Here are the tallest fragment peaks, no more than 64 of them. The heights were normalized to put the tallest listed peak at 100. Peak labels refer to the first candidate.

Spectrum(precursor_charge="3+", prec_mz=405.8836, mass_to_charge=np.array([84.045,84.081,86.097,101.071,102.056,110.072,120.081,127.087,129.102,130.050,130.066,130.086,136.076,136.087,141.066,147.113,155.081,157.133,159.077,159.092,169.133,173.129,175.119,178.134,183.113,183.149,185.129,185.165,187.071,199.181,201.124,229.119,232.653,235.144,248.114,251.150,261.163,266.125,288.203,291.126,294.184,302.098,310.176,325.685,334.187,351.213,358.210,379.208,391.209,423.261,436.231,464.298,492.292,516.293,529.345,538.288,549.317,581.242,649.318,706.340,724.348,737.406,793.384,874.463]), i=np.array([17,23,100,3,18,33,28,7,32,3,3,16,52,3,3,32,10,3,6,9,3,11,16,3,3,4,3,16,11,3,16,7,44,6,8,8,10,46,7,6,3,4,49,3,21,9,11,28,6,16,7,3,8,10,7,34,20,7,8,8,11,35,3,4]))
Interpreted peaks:
147.113,y(1) +K
310.176,y(2) +Y
423.261,y(3) +L
538.288,y(4) +D
724.348,y(6) +GE
266.125,b(3) +GAH
379.208,b(4) +L
492.292,b(5) +L
549.317,b(6) +G
793.384,b(8) +ED
129.102,y(1)-18
130.086,y(1)-17
649.318,y(5)-18
706.340,y(6)-18
248.114,b(3)-18
101.071,a(2)
351.213,a(4)
464.298,a(5)
159.077,int(GE-28)
187.071,int(GE)
201.124,int(DL-28)
229.119,int(DL)
251.150,int(HL)
302.098,int(GED)
84.045,immonium E-18
84.081,immonium K-17
86.097,immonium L/I
102.056,immonium E
110.072,immonium H
136.076,immonium Y
Peptide call: GAHLLGEDLYK (prob. 99%)
Modifications: none; Molecular formula: C55H86N14O17; Calculated mass: 1214.6295 Da; Precursor error: -0.5 ppm; Share of listed intensity explained: 66%; Source protein: Cullin-1 (SMACR_07196, A0A8S8ZRM1); Neutral mass: 1214.629 Da; Order not shown by the fragments: G1-H3

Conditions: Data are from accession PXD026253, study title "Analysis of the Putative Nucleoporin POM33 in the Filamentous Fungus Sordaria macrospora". Biological source: Sordaria macrospora. Mycelium grown 3 d in liquid BMM; anti-TagRFP-T immunoprecipitation on Protein G Dynabeads; SDS-PAGE, lanes cut into 4 pieces, tryptic in-gel digestion, C18 StageTips; nanoLC C18 94 min gradient, Q Exactive HF, top10 HCD DDA; MaxQuant LFQ. Experimental condition: material: mycelium; medium: biomalt maize medium (BMM), liquid; time: 3 days growth; extract: anti-TagRFP-T pulldown, in-gel tryptic digest. The sample was digested using trypsin. Source instrument: Q Exactive HF. Fragment peaks have been charge-reduced to 1+ wherever their charge could be determined.